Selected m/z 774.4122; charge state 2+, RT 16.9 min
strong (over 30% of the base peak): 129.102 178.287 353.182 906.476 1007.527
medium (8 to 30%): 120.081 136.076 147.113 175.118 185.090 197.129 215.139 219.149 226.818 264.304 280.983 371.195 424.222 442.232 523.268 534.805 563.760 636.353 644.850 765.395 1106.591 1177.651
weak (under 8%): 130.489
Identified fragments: 175.118 (y1) | 906.476 (y8) | 1007.527 (y9) | 1106.591 (y10) | 1177.651 (y11) | 371.195 (b3) | 442.232 (b4) | 353.182 (b3-H2O) | 424.222 (b4-H2O) | 215.139 (a2) | 765.395 (precursor-H2O(2+)) | 120.081 (immonium F)
Match: EIQAVTGNSQVFVR (good)
Modifications: none | Error: -0.3 ppm | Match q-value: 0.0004 | Protein's organism: Mus musculus | Measured neutral mass: 1546.810 Da | Order not shown by the fragments: E1-Q3, G7-V13

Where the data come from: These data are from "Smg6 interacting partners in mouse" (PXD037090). Sample source (organism): Mus musculus. Experimental condition: material: chromatoid body from testis; genotype: control (Smg6 floxed, Ngn3-Cre negative); extract: DDX4 immunoprecipitation (chromatoid body isolation). Proteins were cut into peptides with trypsin. Data were collected with HCD fragmentation on LTQ Orbitrap Elite.